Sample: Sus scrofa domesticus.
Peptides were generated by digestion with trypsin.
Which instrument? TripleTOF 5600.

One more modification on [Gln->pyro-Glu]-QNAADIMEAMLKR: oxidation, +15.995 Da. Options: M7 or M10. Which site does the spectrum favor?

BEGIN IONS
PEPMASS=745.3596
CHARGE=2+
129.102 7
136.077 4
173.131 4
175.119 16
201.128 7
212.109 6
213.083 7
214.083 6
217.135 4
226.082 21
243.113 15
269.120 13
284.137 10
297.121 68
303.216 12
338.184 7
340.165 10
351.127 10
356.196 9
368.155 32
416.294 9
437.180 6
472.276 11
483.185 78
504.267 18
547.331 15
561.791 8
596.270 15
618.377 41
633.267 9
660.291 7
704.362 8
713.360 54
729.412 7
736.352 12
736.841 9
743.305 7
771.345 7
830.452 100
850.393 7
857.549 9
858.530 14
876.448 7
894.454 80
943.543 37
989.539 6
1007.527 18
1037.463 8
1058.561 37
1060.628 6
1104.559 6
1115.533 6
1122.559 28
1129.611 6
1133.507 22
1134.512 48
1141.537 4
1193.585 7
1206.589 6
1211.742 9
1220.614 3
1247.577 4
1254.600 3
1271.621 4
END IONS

The location is M7: [Gln->pyro-Glu]-QNAADIM[Oxidation]EAMLKR. The signal assigned to y4 at 547.331, y5 at 618.377 and b7 at 743.305 is compatible with M7 and not with M10.

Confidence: secure, 99%
Interpreted peaks: 175.119 = y1, 226.082 = b2, 269.120 = a3, 297.121 = b3, 303.216 = y2, 340.165 = a4, 351.127 = b4-NH3, 368.155 = b4, 416.294 = y3, 472.276 = y8-CH4SO²⁺, 483.185 = b5, 504.267 = y8²⁺, 547.331 = y4, 561.791 = y9²⁺, 596.270 = b6, 618.377 = y5, 713.360 = p-CH4SO²⁺, 729.412 = y6-H2O, 736.352 = p-H2O²⁺, 736.841 = p-NH3²⁺, 743.305 = b7, 830.452 = y7-CH4SO, 876.448 = y7-H2O, 894.454 = y7, 943.543 = y8-CH4SO, 989.539 = y8-H2O, 1007.527 = y8, 1058.561 = y9-CH4SO, 1104.559 = y9-H2O, 1122.559 = y9, 1129.611 = y10-CH4SO, 1193.585 = y10